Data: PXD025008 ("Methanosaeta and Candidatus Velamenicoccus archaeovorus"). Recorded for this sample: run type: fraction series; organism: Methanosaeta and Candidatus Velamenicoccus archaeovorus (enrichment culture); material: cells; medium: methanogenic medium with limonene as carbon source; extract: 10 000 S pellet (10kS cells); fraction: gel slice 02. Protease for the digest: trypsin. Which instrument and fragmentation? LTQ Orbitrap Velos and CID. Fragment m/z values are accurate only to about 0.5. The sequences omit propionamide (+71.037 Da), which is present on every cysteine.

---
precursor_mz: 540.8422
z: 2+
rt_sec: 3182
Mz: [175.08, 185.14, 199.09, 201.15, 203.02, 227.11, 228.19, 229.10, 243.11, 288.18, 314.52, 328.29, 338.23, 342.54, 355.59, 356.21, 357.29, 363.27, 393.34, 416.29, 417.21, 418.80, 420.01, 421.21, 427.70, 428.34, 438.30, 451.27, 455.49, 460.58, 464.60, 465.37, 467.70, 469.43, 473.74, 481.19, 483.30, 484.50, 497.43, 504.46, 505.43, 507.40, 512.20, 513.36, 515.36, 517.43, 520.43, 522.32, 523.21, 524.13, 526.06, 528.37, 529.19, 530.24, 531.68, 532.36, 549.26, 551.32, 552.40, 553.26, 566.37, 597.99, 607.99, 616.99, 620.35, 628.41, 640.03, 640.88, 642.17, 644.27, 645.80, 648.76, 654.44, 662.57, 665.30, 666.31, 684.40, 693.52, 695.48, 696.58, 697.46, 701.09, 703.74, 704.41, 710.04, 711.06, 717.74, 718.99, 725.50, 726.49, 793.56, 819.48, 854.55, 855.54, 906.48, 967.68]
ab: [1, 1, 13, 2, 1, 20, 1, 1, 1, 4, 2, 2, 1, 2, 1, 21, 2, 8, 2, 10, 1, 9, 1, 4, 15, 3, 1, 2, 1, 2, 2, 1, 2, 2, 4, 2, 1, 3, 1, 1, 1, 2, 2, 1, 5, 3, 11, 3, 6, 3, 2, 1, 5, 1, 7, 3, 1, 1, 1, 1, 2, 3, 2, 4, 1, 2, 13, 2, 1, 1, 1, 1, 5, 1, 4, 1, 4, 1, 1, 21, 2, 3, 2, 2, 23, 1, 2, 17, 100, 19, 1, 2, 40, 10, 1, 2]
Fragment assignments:
* 288.18 = y2
* 416.29 = y3
* 515.36 = y4
* 725.50 = y6
* 363.27 = y6 2+
* 854.55 = y7
* 427.70 = y7 2+
* 484.50 = y8 2+
* 227.11 = b2
* 356.21 = b3
* 665.30 = b6
* 418.80 = y7-H2O 2+
* 199.09 = a2
* 357.29 = b3 M+1
* 417.21 = y3 M+1
* 666.31 = b6 M+1
* 726.49 = y6 M+1
* 855.54 = y7 M+1
First choice: ILEPLVQLR
Reliability: high, 99%
Modified residues: none; Precursor error: -0.4 ppm; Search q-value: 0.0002; Measured neutral mass: 1079.670 Da